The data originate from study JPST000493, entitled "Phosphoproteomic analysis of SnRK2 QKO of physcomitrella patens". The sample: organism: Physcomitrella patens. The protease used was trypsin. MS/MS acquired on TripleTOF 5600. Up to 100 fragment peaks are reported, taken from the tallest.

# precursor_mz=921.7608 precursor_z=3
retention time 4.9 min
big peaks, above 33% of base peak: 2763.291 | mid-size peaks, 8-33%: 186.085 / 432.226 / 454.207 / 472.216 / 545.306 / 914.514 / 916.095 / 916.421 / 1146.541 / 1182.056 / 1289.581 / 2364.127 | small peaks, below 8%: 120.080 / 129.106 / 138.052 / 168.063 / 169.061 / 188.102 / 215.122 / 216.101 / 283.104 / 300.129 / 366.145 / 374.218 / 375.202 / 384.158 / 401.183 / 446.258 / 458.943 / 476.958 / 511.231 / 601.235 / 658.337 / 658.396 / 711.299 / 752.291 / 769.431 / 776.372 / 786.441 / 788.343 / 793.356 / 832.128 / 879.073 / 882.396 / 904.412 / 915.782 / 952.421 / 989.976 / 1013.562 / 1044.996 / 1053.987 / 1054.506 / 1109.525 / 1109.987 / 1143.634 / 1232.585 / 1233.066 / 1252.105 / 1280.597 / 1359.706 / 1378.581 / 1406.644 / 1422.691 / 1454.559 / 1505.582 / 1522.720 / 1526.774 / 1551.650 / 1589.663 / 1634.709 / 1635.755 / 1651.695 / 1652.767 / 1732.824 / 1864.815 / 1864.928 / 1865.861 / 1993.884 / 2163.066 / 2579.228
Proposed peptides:
1) GQNTAGQEINVTC[Glutathione]EVQQLLGNNK 85%
Mass error: +0.2 ppm
Share of listed intensity explained: 67%
Cleavages seen: 12 of 22
Order taken from the database: G1-Q2, G6-Q7, E8-E14, N21-K23
What each peak is:
  2763.291 precursor
  1146.541 y18^2
  916.421 precursor-NH3^3 iso1
  914.514 y8
  454.207 b5-H2O
  472.216 b5
  432.226 y4
  916.095 precursor-NH3^3
  186.085 b2
  1182.056 y19^2
  1289.581 y21^2
  545.306 y5
  658.396 y6
  300.129 b3
  786.441 y7
  1053.987 y16^2
  1232.585 y20^2
  1013.562 y9
  401.183 b4
  882.396 b9-NH3
  375.202 y3
  384.158 b4-NH3
  511.231 b6-H2O
  1109.525 y17-NH3^2
  188.102 y3^2
  283.104 b3-NH3
  769.431 y7-NH3
  1044.996 y16-H2O^2
  1634.709 y12-NH3
  1280.597 y21-H2O^2
  169.061 b2-NH3
  1732.824 y13-H2O